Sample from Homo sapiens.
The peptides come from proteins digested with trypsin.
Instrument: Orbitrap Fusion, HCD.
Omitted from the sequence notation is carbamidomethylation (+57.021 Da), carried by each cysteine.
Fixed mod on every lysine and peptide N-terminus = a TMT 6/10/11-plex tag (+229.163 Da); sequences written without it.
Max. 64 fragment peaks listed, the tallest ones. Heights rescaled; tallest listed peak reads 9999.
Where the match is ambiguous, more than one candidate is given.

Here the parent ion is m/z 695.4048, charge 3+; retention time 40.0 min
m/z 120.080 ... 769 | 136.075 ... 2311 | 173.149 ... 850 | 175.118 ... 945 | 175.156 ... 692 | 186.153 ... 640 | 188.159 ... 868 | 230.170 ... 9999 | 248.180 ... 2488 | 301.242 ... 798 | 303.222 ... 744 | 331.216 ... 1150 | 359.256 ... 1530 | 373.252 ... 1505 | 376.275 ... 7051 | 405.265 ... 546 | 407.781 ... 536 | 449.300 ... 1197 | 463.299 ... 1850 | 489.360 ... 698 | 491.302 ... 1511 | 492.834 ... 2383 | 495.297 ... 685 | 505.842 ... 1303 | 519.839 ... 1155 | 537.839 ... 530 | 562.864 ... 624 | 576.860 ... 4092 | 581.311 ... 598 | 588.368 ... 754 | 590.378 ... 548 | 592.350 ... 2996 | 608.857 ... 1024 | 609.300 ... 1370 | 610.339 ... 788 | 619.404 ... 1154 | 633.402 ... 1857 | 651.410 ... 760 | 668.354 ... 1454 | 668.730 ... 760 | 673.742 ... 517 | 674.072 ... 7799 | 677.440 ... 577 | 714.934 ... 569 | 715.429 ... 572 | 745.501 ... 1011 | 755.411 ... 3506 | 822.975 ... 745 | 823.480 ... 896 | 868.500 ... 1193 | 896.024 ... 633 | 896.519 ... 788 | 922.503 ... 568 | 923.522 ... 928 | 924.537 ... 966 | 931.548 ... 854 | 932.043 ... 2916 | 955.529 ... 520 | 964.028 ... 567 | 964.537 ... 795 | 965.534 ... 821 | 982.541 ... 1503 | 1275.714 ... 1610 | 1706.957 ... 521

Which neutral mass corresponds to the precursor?
It is 2083.193 Da, since (m/z − 1.00728) × 3 gives that value.

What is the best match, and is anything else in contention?
* TGKPM(ox)INLYTDK, almost certain, 99%

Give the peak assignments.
[(136.075, "imm Y"), (230.170, "intact tag"), (303.222, "a1"), (331.216, "b1"), (373.252, "b3 2+"), (376.275, "y1"), (491.302, "y2"), (495.297, "b5 2+"), (592.350, "y3"), (608.857, "b7 2+"), (674.072, "parent-CH4SO 3+"), (745.501, "b3"), (755.411, "y4"), (868.500, "y5"), (964.537, "y6-H2O"), (965.534, "y6-H2O 13C"), (982.541, "y6"), (1275.714, "y9-CH4SO")]

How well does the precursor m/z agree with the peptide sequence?
Compared with the calculated m/z (695.4058), the error amounts to -1.5 ppm.

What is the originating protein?
TATA-binding protein-associated factor 2N (TAF15, Q92804), residues 266 to 277.

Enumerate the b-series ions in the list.
b1, b3, b5 and b7.